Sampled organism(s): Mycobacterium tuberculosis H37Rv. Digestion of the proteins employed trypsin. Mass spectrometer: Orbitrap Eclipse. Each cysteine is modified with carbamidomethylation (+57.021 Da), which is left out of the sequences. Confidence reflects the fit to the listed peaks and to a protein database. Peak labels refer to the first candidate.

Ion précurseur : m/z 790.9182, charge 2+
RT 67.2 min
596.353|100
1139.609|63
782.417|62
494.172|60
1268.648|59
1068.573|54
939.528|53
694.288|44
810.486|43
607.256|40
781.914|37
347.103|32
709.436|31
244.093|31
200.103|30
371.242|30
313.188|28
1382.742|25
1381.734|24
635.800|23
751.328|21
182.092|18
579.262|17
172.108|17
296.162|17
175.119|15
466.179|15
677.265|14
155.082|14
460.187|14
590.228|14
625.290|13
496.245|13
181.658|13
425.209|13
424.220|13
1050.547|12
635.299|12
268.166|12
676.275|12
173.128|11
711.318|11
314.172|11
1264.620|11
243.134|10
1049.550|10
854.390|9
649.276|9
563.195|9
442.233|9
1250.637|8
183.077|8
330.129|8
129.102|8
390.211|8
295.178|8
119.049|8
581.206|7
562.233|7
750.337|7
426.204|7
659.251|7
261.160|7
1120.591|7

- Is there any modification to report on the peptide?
  The answer is no.

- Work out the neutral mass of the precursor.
  First m/z − 1.00728, then × 2: 1579.822 Da.

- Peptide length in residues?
  It has 14 residues.

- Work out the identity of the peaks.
  y1 +R: 175.119
y3 +PV: 371.242
y5 +PQ: 596.353
y6 +L: 709.436
y7 +T: 810.486
y8 +E: 939.528
y9 +E: 1068.573
y10 +A: 1139.609
y11 +E: 1268.648
y12 +I: 1381.734
b2 +QA: 200.103
b3 +I: 313.188
b4 +E: 442.233
y11-18: 1250.637
b2-18: 182.092
b2-17: 183.077
b3-18: 295.178
b3-17: 296.162
b4-18: 424.220
b5-17: 496.245
b6-17: 625.290
b8-18: 854.390
a2: 172.108
parent-18^2+: 781.914
int(IE): 243.134
int(AIE): 314.172
int(EAE): 330.129
parent-18^2+ 13C: 782.417
y12 13C: 1382.742

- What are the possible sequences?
  QAIEAEETLPQPVR (99%)

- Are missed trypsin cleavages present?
  It has none.

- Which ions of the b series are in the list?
  b2, b3 and b4.

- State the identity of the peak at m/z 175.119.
  m/z 175.119 is labelled y1, which refers to the last residue (R), charge 1+.

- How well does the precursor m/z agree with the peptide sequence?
  The calculated value is m/z 790.9176, and the resulting error is +0.8 ppm.